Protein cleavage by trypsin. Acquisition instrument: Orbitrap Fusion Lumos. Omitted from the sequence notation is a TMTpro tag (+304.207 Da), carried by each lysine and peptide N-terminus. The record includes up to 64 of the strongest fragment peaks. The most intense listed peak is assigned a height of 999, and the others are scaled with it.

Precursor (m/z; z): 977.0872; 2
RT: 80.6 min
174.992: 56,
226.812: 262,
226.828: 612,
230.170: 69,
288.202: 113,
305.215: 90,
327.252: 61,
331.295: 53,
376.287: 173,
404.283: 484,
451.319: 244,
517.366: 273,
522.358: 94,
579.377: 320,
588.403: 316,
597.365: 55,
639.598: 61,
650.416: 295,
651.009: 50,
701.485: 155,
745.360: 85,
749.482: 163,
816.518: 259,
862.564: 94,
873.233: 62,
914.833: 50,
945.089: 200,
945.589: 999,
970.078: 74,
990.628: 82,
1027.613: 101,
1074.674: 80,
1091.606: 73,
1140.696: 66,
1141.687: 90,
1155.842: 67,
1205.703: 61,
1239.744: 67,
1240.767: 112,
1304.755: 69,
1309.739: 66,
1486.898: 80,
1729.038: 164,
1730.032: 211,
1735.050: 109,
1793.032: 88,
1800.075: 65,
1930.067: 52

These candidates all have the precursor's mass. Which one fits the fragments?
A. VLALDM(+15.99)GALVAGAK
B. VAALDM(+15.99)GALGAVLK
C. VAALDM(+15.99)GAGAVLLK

A.

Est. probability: 99%
Annotation: b(1) at 404.283; y(3) at 579.377; b(3) at 588.403; y(4) at 650.416; b(2) at 517.366; b(5) at 816.518; y(1) at 451.319; p-CH4SO++ at 945.089; a(1) at 376.287; y(5) at 749.482; b(4) at 701.485; b(8)-CH4SO at 1027.613; y(6) at 862.564; y(2) at 522.358; whole tag at 305.215; y(8) at 990.628; b(8) at 1091.606; b(9)-CH4SO at 1140.696